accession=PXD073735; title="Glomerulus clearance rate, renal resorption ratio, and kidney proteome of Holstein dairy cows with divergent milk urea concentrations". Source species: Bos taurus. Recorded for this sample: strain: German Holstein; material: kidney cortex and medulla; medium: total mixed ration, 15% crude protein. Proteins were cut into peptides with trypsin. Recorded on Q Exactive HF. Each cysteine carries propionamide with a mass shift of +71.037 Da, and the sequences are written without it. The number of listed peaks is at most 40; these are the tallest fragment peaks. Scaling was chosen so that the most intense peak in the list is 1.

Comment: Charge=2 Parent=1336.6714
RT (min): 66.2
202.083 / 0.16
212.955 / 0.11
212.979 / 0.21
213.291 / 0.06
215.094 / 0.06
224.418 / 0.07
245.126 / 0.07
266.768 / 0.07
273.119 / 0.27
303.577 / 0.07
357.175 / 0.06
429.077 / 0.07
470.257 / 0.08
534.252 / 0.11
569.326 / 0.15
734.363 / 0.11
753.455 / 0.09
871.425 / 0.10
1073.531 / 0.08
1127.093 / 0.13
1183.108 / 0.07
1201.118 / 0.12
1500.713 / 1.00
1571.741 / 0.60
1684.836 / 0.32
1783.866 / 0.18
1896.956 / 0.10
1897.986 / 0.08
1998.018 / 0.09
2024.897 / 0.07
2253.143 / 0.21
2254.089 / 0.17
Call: NSAFPTGTIVLAPSGWTTHSISNGEK
Confidence: secure, 99%
PTMs: none; Chemical formula: C118H182N32O39; Calculated monoisotopic mass: 2671.3242 Da; Error: +1.5 ppm; Matched intensity: 74%; Cleavages seen: 13 of 25; From protein: Prostaglandin reductase 1 (PTGR1, Q3SZJ4); Position in protein: 76-101; Protein's organism: Bos taurus; Order not shown by the fragments: N1-S2, P5-G7, P13-W16, S20-I21, S22-K26
Fragment ions:
202.083 / 0.16 b2
212.955 / 0.11 ?
212.979 / 0.21 ?
213.291 / 0.06 ?
215.094 / 0.06 ?
224.418 / 0.07 ?
245.126 / 0.07 a3
266.768 / 0.07 ?
273.119 / 0.27 b3
303.577 / 0.07 ?
357.175 / 0.06 internal PTGT
429.077 / 0.07 ?
470.257 / 0.08 internal PTGTI
534.252 / 0.11 y5
569.326 / 0.15 internal PTGTIV
734.363 / 0.11 y7
753.455 / 0.09 ?
871.425 / 0.10 y8
1073.531 / 0.08 y10
1127.093 / 0.13 y22²⁺
1183.108 / 0.07 ?
1201.118 / 0.12 ?
1500.713 / 1.00 y14
1571.741 / 0.60 y15
1684.836 / 0.32 y16
1783.866 / 0.18 y17
1896.956 / 0.10 y18
1897.986 / 0.08 ?
1998.018 / 0.09 y19
2024.897 / 0.07 ?
2253.143 / 0.21 y22
2254.089 / 0.17 ?